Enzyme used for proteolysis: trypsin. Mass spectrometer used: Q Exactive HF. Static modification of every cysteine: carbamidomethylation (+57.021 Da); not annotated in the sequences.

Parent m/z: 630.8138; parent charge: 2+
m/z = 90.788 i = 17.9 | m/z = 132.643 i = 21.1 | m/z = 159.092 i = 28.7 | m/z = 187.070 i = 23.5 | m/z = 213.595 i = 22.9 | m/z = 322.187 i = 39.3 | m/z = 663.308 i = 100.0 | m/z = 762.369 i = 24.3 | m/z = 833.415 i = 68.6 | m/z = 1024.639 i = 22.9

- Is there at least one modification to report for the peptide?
  No reportable modification.

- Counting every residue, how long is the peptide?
  11 amino acid residues.

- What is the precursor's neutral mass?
  1259.613 Da, i.e. (m/z − 1.00728) × 2.

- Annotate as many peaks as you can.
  [(322.187, "y2"), (663.308, "y5"), (762.369, "y6"), (833.415, "y7"), (187.070, "b2")]

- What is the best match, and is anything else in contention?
  DALQAVPEDFR, secure, 99%

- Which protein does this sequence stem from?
  ECF RNA polymerase sigma factor SigR (sigR, A0A4Y4B8I7, Microbacterium maritypicum), residues 150 to 160; the same sequence is also encoded elsewhere (other genes: 3).

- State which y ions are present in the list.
  y2, y5, y6 and y7.

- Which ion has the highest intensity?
  For m/z 663.308, the assignment is y5: the last 5 residues (PEDFR), charge 1+.

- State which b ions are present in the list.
  b2.